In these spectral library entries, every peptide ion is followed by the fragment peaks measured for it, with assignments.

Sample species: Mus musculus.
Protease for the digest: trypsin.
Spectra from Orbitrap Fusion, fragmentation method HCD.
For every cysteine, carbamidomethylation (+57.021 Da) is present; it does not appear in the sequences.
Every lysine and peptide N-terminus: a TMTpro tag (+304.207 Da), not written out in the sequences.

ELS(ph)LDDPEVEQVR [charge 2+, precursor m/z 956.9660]
110.072	5	?
122.836	7	?
151.647	4	?
175.119	21	y_1
183.150	10	?
190.266	5	?
191.925	6	?
191.935	6	?
211.145	7	?
228.910	4	?
228.922	6	?
230.171	8	?
250.686	7	?
263.139	8	?
305.216	5	intact tag
331.375	5	?
341.204	5	?
402.247	5	y_3
404.284	7	?
421.185	5	?
434.258	16	b_1
487.111	9	?
491.323	11	?
491.367	6	?
546.357	7	?
547.343	5	b_2
616.308	6	?
616.362	7	b_3-H3PO4
630.361	9	y_5
683.314	5	?
719.807	7	?
730.916	4	?
733.803	4	?
761.110	9	?
767.737	13	?
844.100	4	?
844.764	5	?
852.435	7	?
852.759	12	?
853.090	7	?
856.453	100	y_7
858.428	19	?
858.766	8	?
859.103	4	?
867.953	8	?
898.972	8	?
907.978	67	parent-H3PO4++
916.984	16	?
959.503	29	b_6-H3PO4
971.481	11	y_8
977.512	7	?
1057.480	4	b_6
1180.058	6	?
1185.598	4	b_8-H3PO4
1187.571	6	?
1200.590	5	?
1209.574	7	?
1325.522	8	?
1353.016	6	?
1381.693	4	y_12-H3PO4
1654.802	12	?
1657.820	9	?
1658.825	11	?
1660.828	12	?
Confidence: firm, 99%

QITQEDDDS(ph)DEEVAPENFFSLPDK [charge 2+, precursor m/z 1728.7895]
138.055	9	?
168.066	7	?
186.076	5	?
191.928	3	?
191.944	3	?
204.087	9	?
228.914	4	?
230.171	5	?
232.177	2	?
233.180	3	?
250.677	2	?
250.700	4	?
274.093	5	?
292.104	2	?
305.215	6	intact tag
341.146	2	int PEN
366.140	3	?
388.289	5	?
405.278	3	a_1
433.274	20	b_1
451.321	34	y_1
451.359	2	?
487.134	4	?
491.306	3	?
491.351	5	?
518.362	4	a_2
546.358	12	b_2
566.348	3	y_2
647.406	9	b_3
662.399	3	?
663.401	100	y_3
761.131	4	?
767.712	7	?
767.838	2	?
775.465	6	b_4
776.483	13	y_4
863.516	13	y_5
904.507	10	b_5
1010.587	8	y_6
1019.532	9	b_6
1134.564	9	b_7
1157.659	4	y_7
1249.589	5	b_8
1271.700	2	y_8
1325.199	3	?
1433.635	2	b_10-H3PO4
1434.650	3	b_10-H3PO4 iso1
1497.794	13	y_10
1568.837	3	y_11
1680.320	3	?
1691.722	4	b_12-H3PO4
1790.785	5	b_13-H3PO4
1861.836	7	b_14-H3PO4
1888.759	2	b_13
2607.888	3	?
2981.898	10	?
3043.317	3	?
3044.566	19	?
3046.313	2	?
3053.167	2	?
3070.045	4	?
3071.320	8	?
3071.696	4	?
3214.654	2	?
Confidence: firm, 99%

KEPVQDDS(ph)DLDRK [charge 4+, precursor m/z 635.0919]
230.170	8	?
233.180	3	?
304.214	14	y_2++
369.262	6	b_1++
388.289	8	?
418.270	21	y_4++
419.785	3	?
433.783	18	b_2++
451.321	5	y_1
475.782	4	y_5++
491.306	3	?
510.294	7	y_6-H3PO4++
517.848	2	?
531.843	9	b_4++
567.808	17	y_7-H3PO4++
595.875	3	b_5++
596.376	3	b_5++ iso1
603.597	2	?
606.095	2	?
606.345	3	?
606.597	3	?
610.348	12	?
610.597	89	parent-H3PO4++++
610.848	100	parent-H3PO4++++ iso1
610.913	2	?
615.099	5	?
615.349	6	?
615.602	6	?
653.387	8	b_6++
669.694	8	?
705.426	3	y_3-NH3
710.902	4	b_7++
738.078	2	?
745.917	2	?
754.411	4	?
755.076	5	?
756.413	7	?
760.083	17	?
760.415	30	?
766.422	3	?
767.672	4	?
767.756	4	?
770.085	2	?
770.418	4	?
772.089	5	?
787.409	10	y_11-H3PO4++
794.416	2	?
795.083	3	?
802.926	8	b_9-H3PO4++
852.432	3	?
916.977	3	b_11-H3PO4++
1024.032	3	?
1028.548	4	?
1051.043	3	?
1054.052	2	?
1057.063	4	?
1059.052	7	?
1060.051	12	?
1065.066	12	?
1074.556	4	?
1080.570	3	?
1134.606	3	y_7-H3PO4
1150.653	2	?
1573.816	4	y_11-H3PO4
Confidence: firm, 99%